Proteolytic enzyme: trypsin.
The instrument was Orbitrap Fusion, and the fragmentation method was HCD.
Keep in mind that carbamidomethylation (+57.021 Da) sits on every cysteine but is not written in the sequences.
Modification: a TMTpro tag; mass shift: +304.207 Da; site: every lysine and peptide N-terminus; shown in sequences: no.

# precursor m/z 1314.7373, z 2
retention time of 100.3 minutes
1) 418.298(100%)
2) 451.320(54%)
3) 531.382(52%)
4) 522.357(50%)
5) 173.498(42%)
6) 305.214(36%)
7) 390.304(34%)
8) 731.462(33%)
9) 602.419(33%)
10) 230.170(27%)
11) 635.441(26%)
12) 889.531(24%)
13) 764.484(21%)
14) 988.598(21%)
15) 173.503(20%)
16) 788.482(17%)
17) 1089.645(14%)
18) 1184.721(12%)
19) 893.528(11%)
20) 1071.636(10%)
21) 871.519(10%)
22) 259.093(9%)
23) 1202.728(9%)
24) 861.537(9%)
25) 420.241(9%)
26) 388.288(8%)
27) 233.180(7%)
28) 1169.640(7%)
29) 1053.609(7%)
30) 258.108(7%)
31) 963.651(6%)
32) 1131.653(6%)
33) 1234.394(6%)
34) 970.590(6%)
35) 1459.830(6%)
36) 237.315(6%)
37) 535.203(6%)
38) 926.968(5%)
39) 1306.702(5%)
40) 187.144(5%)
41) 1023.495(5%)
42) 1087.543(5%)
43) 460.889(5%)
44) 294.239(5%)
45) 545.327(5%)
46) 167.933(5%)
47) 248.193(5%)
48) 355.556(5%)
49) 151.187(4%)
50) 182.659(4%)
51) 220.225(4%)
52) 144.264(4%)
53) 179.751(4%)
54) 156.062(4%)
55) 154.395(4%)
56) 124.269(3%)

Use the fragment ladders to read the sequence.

For precursor m/z 1314.7373 and charge 2+: neutral mass 2627.460 Da.

y series, read from the C-terminus, starting from water plus a proton (19.018):
y1 451.320: +432.302 = K(+304.21)
y2 522.357: +71.037 = A
y3 635.441: +113.084 = L/I
y4 764.484: +129.043 = E
y5 893.528: +129.044 = E
y7 1169.640: +276.112 = a gap that fits E + F (order open)
From the last y ion to the whole peptide (MH+): 1458.83 = a gap, not read here

b fragments, read from the N-terminus, starting with one proton (1.007):
b1 418.298: +417.291 = L/I with the terminal +304.21
b2 531.382: +113.084 = L/I
b3 602.419: +71.037 = A
b4 731.462: +129.043 = E
b5 788.482: +57.020 = G
b6 889.531: +101.049 = T
b7 988.598: +99.067 = V
b8 1089.645: +101.047 = T
b9 1202.728: +113.083 = L/I
b11 1459.830: +257.102 = a gap that fits A + W, or C(+57.02) + P, or E + Q (order open)

Result: LLAEGTVTL{257.102}{276.112}EELAK, incomplete where a mass is shown. L is written for L/I.

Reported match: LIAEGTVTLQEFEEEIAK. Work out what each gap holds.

Gap 257.102 -> QE (257.101)
Gap 276.112 -> FE (276.111)
Whole peptide: calculated 2627.455 Da, measured 2627.460.

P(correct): 99%
Identified fragments: 258.108 -> internal QE, 259.093 -> internal EE, 305.214 -> whole tag, 390.304 -> a1, 418.298 -> b1, 451.320 -> y1, 522.357 -> y2, 531.382 -> b2, 535.203 -> internal EFEE, 602.419 -> b3, 635.441 -> y3, 731.462 -> b4, 764.484 -> y4, 788.482 -> b5, 861.537 -> a6, 871.519 -> b6-H2O, 889.531 -> b6, 893.528 -> y5, 970.590 -> b7-H2O, 988.598 -> b7, 1071.636 -> b8-H2O, 1089.645 -> b8, 1169.640 -> y7, 1184.721 -> b9-H2O, 1202.728 -> b9, 1459.830 -> b11